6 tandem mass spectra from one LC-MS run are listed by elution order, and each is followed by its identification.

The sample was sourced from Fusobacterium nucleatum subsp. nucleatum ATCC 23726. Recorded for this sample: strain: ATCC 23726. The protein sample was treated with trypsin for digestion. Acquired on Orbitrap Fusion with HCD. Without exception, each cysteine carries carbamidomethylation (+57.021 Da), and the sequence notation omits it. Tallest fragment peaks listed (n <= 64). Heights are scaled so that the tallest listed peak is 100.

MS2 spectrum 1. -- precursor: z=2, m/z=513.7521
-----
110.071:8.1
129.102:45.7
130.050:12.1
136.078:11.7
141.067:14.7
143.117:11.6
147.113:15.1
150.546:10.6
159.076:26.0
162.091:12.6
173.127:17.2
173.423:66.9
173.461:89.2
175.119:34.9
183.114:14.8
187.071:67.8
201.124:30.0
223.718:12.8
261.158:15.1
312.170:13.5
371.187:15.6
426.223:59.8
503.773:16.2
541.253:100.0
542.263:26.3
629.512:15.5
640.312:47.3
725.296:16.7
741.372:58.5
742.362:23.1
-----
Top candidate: GEVTVN[Deamidated]NHR
P(correct): 0.98
Other contenders: none close
Mods: deamidation on N6 | Elemental formula: C41H67N15O16 | Theoretical neutral mass: 1025.4890 Da | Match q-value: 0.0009 | Source protein: Outer membrane autotransporter barrel domain protein (HMPREF0397_1639, D5REK4)
Peak labels:
-----
110.071:8.1 [imm(H)]
129.102:45.7 [unassigned]
130.050:12.1 [unassigned]
136.078:11.7 [unassigned]
141.067:14.7 [unassigned]
143.117:11.6 [unassigned]
147.113:15.1 [unassigned]
150.546:10.6 [unassigned]
159.076:26.0 [a2]
162.091:12.6 [unassigned]
173.127:17.2 [internal-VT-CO]
173.423:66.9 [unassigned]
173.461:89.2 [unassigned]
175.119:34.9 [y1]
183.114:14.8 [internal-VT-H2O]
187.071:67.8 [b2]
201.124:30.0 [internal-VT]
223.718:12.8 [unassigned]
261.158:15.1 [unassigned]
312.170:13.5 [unassigned]
371.187:15.6 [y6²⁺]
426.223:59.8 [y3]
503.773:16.2 [unassigned]
541.253:100.0 [y4]
542.263:26.3 [unassigned]
629.512:15.5 [unassigned]
640.312:47.3 [y5]
725.296:16.7 [unassigned]
741.372:58.5 [y6]
742.362:23.1 [unassigned]
-----

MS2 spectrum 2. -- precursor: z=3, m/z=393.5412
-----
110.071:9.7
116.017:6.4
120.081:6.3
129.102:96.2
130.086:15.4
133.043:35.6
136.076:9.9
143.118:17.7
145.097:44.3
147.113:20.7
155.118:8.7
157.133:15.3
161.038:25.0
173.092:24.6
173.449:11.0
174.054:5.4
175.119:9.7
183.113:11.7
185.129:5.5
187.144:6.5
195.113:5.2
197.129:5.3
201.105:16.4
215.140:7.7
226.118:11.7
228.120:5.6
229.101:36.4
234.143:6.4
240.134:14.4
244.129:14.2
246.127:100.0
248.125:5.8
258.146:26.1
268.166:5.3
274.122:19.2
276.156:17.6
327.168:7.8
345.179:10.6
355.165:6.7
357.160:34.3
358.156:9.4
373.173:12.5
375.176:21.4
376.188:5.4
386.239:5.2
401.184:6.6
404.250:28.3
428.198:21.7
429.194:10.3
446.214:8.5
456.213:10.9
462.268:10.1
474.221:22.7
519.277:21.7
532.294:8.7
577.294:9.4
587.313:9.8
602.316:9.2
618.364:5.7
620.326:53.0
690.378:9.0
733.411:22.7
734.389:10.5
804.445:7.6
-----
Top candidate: CITAITDKEK
P(correct): 0.99
Other contenders: none close
Mods: only the fixed ones | Elemental formula: C49H87N13O18S | Theoretical neutral mass: 1177.6013 Da | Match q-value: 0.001 | Source protein: Acyl-CoA dehydrogenase, C-terminal domain protein (acdA, D5REL3)
Peak labels:
-----
110.071:9.7 [unassigned]
116.017:6.4 [unassigned]
120.081:6.3 [unassigned]
129.102:96.2 [y1-H2O]
130.086:15.4 [y1-NH3]
133.043:35.6 [a1]
136.076:9.9 [unassigned]
143.118:17.7 [unassigned]
145.097:44.3 [internal-TA-CO]
147.113:20.7 [y1]
155.118:8.7 [unassigned]
157.133:15.3 [internal-AI-CO]
161.038:25.0 [unassigned]
173.092:24.6 [internal-TA]
173.449:11.0 [unassigned]
174.054:5.4 [unassigned]
175.119:9.7 [unassigned]
183.113:11.7 [unassigned]
185.129:5.5 [internal-AI]
187.144:6.5 [internal-IT-CO]
195.113:5.2 [unassigned]
197.129:5.3 [internal-IT-H2O]
201.105:16.4 [unassigned]
215.140:7.7 [internal-IT]
226.118:11.7 [unassigned]
228.120:5.6 [unassigned]
229.101:36.4 [unassigned]
234.143:6.4 [unassigned]
240.134:14.4 [unassigned]
244.129:14.2 [internal-DK]
246.127:100.0 [a2]
248.125:5.8 [unassigned]
258.146:26.1 [y2-H2O]
268.166:5.3 [unassigned]
274.122:19.2 [b2]
276.156:17.6 [y2]
327.168:7.8 [internal-TDK-H2O]
345.179:10.6 [internal-TDK]
355.165:6.7 [unassigned]
357.160:34.3 [b3-H2O]
358.156:9.4 [unassigned]
373.173:12.5 [internal-DKE]
375.176:21.4 [unassigned]
376.188:5.4 [unassigned]
386.239:5.2 [y3-H2O]
401.184:6.6 [unassigned]
404.250:28.3 [y3]
428.198:21.7 [b4-H2O]
429.194:10.3 [unassigned]
446.214:8.5 [unassigned]
456.213:10.9 [unassigned]
462.268:10.1 [unassigned]
474.221:22.7 [internal-TDKE]
519.277:21.7 [y4]
532.294:8.7 [unassigned]
577.294:9.4 [unassigned]
587.313:9.8 [unassigned]
602.316:9.2 [y5-H2O]
618.364:5.7 [unassigned]
620.326:53.0 [y5]
690.378:9.0 [unassigned]
733.411:22.7 [y6]
734.389:10.5 [unassigned]
804.445:7.6 [y7]
-----

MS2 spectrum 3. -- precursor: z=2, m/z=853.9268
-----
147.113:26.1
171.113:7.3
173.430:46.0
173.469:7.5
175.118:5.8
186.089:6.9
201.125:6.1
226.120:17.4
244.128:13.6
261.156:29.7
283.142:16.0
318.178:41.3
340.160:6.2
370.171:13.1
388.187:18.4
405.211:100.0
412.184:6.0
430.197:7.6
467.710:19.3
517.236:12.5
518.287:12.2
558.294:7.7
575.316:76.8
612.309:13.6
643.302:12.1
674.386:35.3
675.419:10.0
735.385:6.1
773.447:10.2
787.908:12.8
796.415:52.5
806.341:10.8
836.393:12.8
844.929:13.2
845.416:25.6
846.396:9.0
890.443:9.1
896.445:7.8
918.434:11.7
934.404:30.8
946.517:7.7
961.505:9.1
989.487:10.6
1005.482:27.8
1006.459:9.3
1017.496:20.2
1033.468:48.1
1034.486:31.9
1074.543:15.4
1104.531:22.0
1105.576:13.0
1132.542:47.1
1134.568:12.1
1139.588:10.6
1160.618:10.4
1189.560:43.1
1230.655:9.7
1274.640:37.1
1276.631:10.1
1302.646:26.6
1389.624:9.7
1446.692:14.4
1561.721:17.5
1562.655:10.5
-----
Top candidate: N[Deamidated]NREQYQVVGISGNK
P(correct): 0.95
Other contenders: none close
Mods: deamidation on N1 | Elemental formula: C71H115N23O26 | Theoretical neutral mass: 1705.8384 Da | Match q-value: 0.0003 | Source protein: 1-deoxy-D-xylulose 5-phosphate reductoisomerase (dxr, Q8R622)
Peak labels:
-----
147.113:26.1 [y1]
171.113:7.3 [internal-GI]
173.430:46.0 [unassigned]
173.469:7.5 [unassigned]
175.118:5.8 [unassigned]
186.089:6.9 [unassigned]
201.125:6.1 [internal-IS]
226.120:17.4 [unassigned]
244.128:13.6 [y2-NH3]
261.156:29.7 [y2]
283.142:16.0 [unassigned]
318.178:41.3 [y3]
340.160:6.2 [unassigned]
370.171:13.1 [unassigned]
388.187:18.4 [y4-NH3]
405.211:100.0 [y4]
412.184:6.0 [unassigned]
430.197:7.6 [unassigned]
467.710:19.3 [b7²⁺]
517.236:12.5 [b8²⁺]
518.287:12.2 [y5]
558.294:7.7 [y6-NH3]
575.316:76.8 [y6]
612.309:13.6 [unassigned]
643.302:12.1 [unassigned]
674.386:35.3 [y7]
675.419:10.0 [unassigned]
735.385:6.1 [unassigned]
773.447:10.2 [y8]
787.908:12.8 [y14-NH3²⁺]
796.415:52.5 [y14²⁺]
806.341:10.8 [b6]
836.393:12.8 [unassigned]
844.929:13.2 [parent-H2O²⁺]
845.416:25.6 [parent-NH3²⁺]
846.396:9.0 [unassigned]
890.443:9.1 [unassigned]
896.445:7.8 [unassigned]
918.434:11.7 [unassigned]
934.404:30.8 [b7]
946.517:7.7 [unassigned]
961.505:9.1 [unassigned]
989.487:10.6 [unassigned]
1005.482:27.8 [a8]
1006.459:9.3 [unassigned]
1017.496:20.2 [unassigned]
1033.468:48.1 [b8]
1034.486:31.9 [unassigned]
1074.543:15.4 [unassigned]
1104.531:22.0 [unassigned]
1105.576:13.0 [unassigned]
1132.542:47.1 [b9]
1134.568:12.1 [unassigned]
1139.588:10.6 [unassigned]
1160.618:10.4 [unassigned]
1189.560:43.1 [b10]
1230.655:9.7 [unassigned]
1274.640:37.1 [unassigned]
1276.631:10.1 [unassigned]
1302.646:26.6 [b11]
1389.624:9.7 [unassigned]
1446.692:14.4 [b13]
1561.721:17.5 [unassigned]
1562.655:10.5 [unassigned]
-----

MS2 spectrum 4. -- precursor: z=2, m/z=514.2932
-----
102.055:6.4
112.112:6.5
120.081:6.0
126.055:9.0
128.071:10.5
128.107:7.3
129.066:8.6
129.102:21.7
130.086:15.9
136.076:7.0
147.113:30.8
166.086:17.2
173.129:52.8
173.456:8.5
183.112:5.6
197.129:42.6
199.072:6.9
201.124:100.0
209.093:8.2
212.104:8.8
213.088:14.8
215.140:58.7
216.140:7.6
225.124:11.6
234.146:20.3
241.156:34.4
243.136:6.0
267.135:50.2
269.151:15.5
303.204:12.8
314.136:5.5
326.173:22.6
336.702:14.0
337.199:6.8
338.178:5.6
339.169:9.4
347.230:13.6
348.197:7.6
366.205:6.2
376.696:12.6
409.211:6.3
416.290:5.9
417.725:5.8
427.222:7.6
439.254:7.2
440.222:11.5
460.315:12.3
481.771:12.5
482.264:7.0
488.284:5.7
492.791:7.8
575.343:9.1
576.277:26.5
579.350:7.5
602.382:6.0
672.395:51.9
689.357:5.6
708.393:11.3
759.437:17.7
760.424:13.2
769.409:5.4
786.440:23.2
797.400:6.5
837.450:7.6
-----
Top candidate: [Delta:H(2)C(2)]-LESAINNLK
P(correct): 0.90
Other contenders: none close
Mods: an acetaldehyde adduct on the N-terminus | Theoretical neutral mass: 1026.5710 Da | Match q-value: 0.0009 | Source protein: Phosphoglycerate kinase (pgk, Q8RFN7)
Peak labels:
-----
102.055:6.4 [imm(E)]
112.112:6.5 [a1]
120.081:6.0 [unassigned]
126.055:9.0 [unassigned]
128.071:10.5 [unassigned]
128.107:7.3 [unassigned]
129.066:8.6 [unassigned]
129.102:21.7 [y1-H2O]
130.086:15.9 [y1-NH3]
136.076:7.0 [unassigned]
147.113:30.8 [y1]
166.086:17.2 [unassigned]
173.129:52.8 [unassigned]
173.456:8.5 [unassigned]
183.112:5.6 [unassigned]
197.129:42.6 [unassigned]
199.072:6.9 [unassigned]
201.124:100.0 [unassigned]
209.093:8.2 [unassigned]
212.104:8.8 [unassigned]
213.088:14.8 [unassigned]
215.140:58.7 [unassigned]
216.140:7.6 [unassigned]
225.124:11.6 [unassigned]
234.146:20.3 [unassigned]
241.156:34.4 [a2]
243.136:6.0 [unassigned]
267.135:50.2 [unassigned]
269.151:15.5 [b2]
303.204:12.8 [unassigned]
314.136:5.5 [unassigned]
326.173:22.6 [unassigned]
336.702:14.0 [y6²⁺]
337.199:6.8 [unassigned]
338.178:5.6 [unassigned]
339.169:9.4 [unassigned]
347.230:13.6 [unassigned]
348.197:7.6 [unassigned]
366.205:6.2 [unassigned]
376.696:12.6 [unassigned]
409.211:6.3 [b4-H2O]
416.290:5.9 [unassigned]
417.725:5.8 [unassigned]
427.222:7.6 [b4]
439.254:7.2 [unassigned]
440.222:11.5 [unassigned]
460.315:12.3 [unassigned]
481.771:12.5 [unassigned]
482.264:7.0 [unassigned]
488.284:5.7 [y4]
492.791:7.8 [unassigned]
575.343:9.1 [unassigned]
576.277:26.5 [unassigned]
579.350:7.5 [unassigned]
602.382:6.0 [unassigned]
672.395:51.9 [y6]
689.357:5.6 [unassigned]
708.393:11.3 [unassigned]
759.437:17.7 [y7]
760.424:13.2 [unassigned]
769.409:5.4 [unassigned]
786.440:23.2 [unassigned]
797.400:6.5 [unassigned]
837.450:7.6 [unassigned]
-----

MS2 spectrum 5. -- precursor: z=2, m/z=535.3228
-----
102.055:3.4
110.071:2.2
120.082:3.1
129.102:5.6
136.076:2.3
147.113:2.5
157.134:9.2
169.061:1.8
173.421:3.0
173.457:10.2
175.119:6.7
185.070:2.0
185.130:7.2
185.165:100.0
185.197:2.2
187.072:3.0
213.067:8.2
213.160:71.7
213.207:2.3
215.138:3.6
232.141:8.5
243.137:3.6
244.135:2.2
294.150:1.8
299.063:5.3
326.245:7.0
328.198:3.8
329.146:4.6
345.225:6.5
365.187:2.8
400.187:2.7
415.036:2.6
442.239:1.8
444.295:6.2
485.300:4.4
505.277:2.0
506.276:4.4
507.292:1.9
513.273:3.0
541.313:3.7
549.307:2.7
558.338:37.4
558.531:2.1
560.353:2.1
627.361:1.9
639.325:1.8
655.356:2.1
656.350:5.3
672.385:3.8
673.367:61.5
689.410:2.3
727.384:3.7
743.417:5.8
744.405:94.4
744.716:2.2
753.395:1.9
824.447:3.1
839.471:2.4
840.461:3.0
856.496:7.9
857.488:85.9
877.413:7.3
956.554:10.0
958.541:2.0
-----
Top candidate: IVIAN[Deamidated]NVIGR
P(correct): 0.99
Other contenders: none close
Mods: deamidation on N5 | Elemental formula: C47H84N14O14 | Theoretical neutral mass: 1068.6291 Da | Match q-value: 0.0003 | Source protein: Acyl-CoA dehydrogenase, C-terminal domain protein (acdA, D5REL3)
Peak labels:
-----
102.055:3.4 [unassigned]
110.071:2.2 [unassigned]
120.082:3.1 [unassigned]
129.102:5.6 [unassigned]
136.076:2.3 [unassigned]
147.113:2.5 [unassigned]
157.134:9.2 [internal-IA-CO]
169.061:1.8 [unassigned]
173.421:3.0 [unassigned]
173.457:10.2 [unassigned]
175.119:6.7 [y1]
185.070:2.0 [unassigned]
185.130:7.2 [internal-IA]
185.165:100.0 [a2]
185.197:2.2 [unassigned]
187.072:3.0 [internal-AN[Deamidated]]
213.067:8.2 [unassigned]
213.160:71.7 [b2]
213.207:2.3 [unassigned]
215.138:3.6 [unassigned]
232.141:8.5 [y2]
243.137:3.6 [unassigned]
244.135:2.2 [unassigned]
294.150:1.8 [unassigned]
299.063:5.3 [unassigned]
326.245:7.0 [b3]
328.198:3.8 [y3-NH3]
329.146:4.6 [internal-N[Deamidated]NV]
345.225:6.5 [y3]
365.187:2.8 [unassigned]
400.187:2.7 [internal-AN[Deamidated]NV]
415.036:2.6 [unassigned]
442.239:1.8 [unassigned]
444.295:6.2 [y4]
485.300:4.4 [unassigned]
505.277:2.0 [unassigned]
506.276:4.4 [unassigned]
507.292:1.9 [unassigned]
513.273:3.0 [unassigned]
541.313:3.7 [y5-NH3]
549.307:2.7 [unassigned]
558.338:37.4 [y5]
558.531:2.1 [unassigned]
560.353:2.1 [unassigned]
627.361:1.9 [unassigned]
639.325:1.8 [unassigned]
655.356:2.1 [unassigned]
656.350:5.3 [unassigned]
672.385:3.8 [unassigned]
673.367:61.5 [y6]
689.410:2.3 [unassigned]
727.384:3.7 [unassigned]
743.417:5.8 [unassigned]
744.405:94.4 [y7]
744.716:2.2 [unassigned]
753.395:1.9 [unassigned]
824.447:3.1 [unassigned]
839.471:2.4 [unassigned]
840.461:3.0 [y8-NH3]
856.496:7.9 [unassigned]
857.488:85.9 [y8]
877.413:7.3 [unassigned]
956.554:10.0 [y9]
958.541:2.0 [unassigned]
-----

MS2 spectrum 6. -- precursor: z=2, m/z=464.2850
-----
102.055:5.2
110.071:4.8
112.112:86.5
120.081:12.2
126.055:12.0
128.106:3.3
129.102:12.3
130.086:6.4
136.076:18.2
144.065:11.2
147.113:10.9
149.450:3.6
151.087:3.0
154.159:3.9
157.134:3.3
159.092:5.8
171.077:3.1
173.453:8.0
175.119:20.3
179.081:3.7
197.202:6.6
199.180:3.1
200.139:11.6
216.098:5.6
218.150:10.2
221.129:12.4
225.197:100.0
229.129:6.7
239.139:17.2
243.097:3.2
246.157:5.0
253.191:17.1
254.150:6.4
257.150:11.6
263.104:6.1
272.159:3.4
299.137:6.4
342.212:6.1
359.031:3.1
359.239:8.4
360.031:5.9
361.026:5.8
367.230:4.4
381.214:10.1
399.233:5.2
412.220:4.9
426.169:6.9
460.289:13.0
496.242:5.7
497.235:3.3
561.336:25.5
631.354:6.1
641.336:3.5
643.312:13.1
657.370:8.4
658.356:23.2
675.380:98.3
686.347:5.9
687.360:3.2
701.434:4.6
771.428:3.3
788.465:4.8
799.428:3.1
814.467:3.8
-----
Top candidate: [Delta:H(2)C(2)]-LLNTTLAR
P(correct): 0.85
Other contenders: none close
Mods: an acetaldehyde adduct on the N-terminus | Theoretical neutral mass: 926.5549 Da | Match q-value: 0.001 | Source protein: Serine/threonine protein kinase (HMPREF0397_2114, D5RFX9)
Peak labels:
-----
102.055:5.2 [unassigned]
110.071:4.8 [unassigned]
112.112:86.5 [a1]
120.081:12.2 [unassigned]
126.055:12.0 [unassigned]
128.106:3.3 [unassigned]
129.102:12.3 [unassigned]
130.086:6.4 [unassigned]
136.076:18.2 [unassigned]
144.065:11.2 [unassigned]
147.113:10.9 [unassigned]
149.450:3.6 [unassigned]
151.087:3.0 [unassigned]
154.159:3.9 [unassigned]
157.134:3.3 [unassigned]
159.092:5.8 [unassigned]
171.077:3.1 [unassigned]
173.453:8.0 [unassigned]
175.119:20.3 [y1]
179.081:3.7 [unassigned]
197.202:6.6 [unassigned]
199.180:3.1 [unassigned]
200.139:11.6 [unassigned]
216.098:5.6 [internal-NT]
218.150:10.2 [unassigned]
221.129:12.4 [unassigned]
225.197:100.0 [a2]
229.129:6.7 [y2-NH3]
239.139:17.2 [unassigned]
243.097:3.2 [unassigned]
246.157:5.0 [y2]
253.191:17.1 [b2]
254.150:6.4 [unassigned]
257.150:11.6 [unassigned]
263.104:6.1 [unassigned]
272.159:3.4 [unassigned]
299.137:6.4 [unassigned]
342.212:6.1 [y3-NH3]
359.031:3.1 [unassigned]
359.239:8.4 [y3]
360.031:5.9 [unassigned]
361.026:5.8 [unassigned]
367.230:4.4 [b3]
381.214:10.1 [unassigned]
399.233:5.2 [unassigned]
412.220:4.9 [unassigned]
426.169:6.9 [unassigned]
460.289:13.0 [y4]
496.242:5.7 [unassigned]
497.235:3.3 [unassigned]
561.336:25.5 [y5]
631.354:6.1 [unassigned]
641.336:3.5 [unassigned]
643.312:13.1 [unassigned]
657.370:8.4 [y6-H2O]
658.356:23.2 [y6-NH3]
675.380:98.3 [y6]
686.347:5.9 [unassigned]
687.360:3.2 [unassigned]
701.434:4.6 [unassigned]
771.428:3.3 [unassigned]
788.465:4.8 [y7]
799.428:3.1 [unassigned]
814.467:3.8 [unassigned]
-----